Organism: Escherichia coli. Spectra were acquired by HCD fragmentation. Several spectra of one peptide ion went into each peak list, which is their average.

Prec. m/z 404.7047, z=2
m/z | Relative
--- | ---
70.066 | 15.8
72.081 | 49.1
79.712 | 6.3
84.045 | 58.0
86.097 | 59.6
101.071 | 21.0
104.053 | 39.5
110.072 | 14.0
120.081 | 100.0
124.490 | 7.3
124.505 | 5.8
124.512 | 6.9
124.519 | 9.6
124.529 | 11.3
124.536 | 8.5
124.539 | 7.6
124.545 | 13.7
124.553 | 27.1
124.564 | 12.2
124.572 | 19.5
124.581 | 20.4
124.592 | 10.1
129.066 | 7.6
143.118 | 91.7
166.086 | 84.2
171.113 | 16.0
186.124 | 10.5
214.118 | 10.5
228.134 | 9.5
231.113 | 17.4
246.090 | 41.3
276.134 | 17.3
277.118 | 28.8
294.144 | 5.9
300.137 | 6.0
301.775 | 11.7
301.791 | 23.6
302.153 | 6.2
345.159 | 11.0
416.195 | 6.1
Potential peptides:
#1 GLMNVQF (0.99)
Mods: none
Calculated mass: 807.3949 Da
Matched intensity: 72%
From protein: Carbamoyl phosphate synthase large chain (carB, P00968)
Taxon: Escherichia coli
Marked peaks: immonium V 72.08, immonium Q-NH3 84.05, immonium L/I 86.10, immonium Q 101.07, immonium M 104.05, immonium F 120.08, a2 143.12, y1 166.09, b2 171.11, NV-CO internal 186.12, NV internal 214.12, VQ internal 228.13, MN internal 246.09, y2-H2O 276.13, y2-NH3 277.12, y2 294.14, b3 302.15, MNV internal 345.16, b4 416.20